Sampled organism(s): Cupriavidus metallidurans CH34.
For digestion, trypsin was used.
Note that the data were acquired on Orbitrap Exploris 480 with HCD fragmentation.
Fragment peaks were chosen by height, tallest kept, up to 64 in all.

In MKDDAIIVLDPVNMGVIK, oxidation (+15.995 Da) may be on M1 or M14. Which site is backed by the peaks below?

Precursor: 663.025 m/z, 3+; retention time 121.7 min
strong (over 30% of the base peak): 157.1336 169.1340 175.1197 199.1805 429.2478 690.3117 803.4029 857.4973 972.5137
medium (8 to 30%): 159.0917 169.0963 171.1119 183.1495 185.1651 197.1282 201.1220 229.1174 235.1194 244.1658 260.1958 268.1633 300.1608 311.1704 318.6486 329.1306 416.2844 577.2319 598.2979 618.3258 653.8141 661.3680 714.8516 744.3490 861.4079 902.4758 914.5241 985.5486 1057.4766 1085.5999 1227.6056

Modification at M1 explains b6 at 690.3117, b7 at 803.4029 and y8 at 857.4973; modification at M14 does not. M1 is the modified position, so the peptide reads M[Oxidation]KDDAIIVLDPVNMGVIK.

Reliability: 0.99
Assigned peaks:
169.13 int. PV-CO
197.13 int. PV
201.12 int. LD-CO
229.12 int. LD
260.20 y2
311.17 int. PVN
416.28 y4
429.25 y8^2
577.23 b5
598.30 int. PVNMGV
661.37 y6
690.31 b6
803.40 b7
857.50 y8
902.48 b8
972.51 y9
1085.60 y10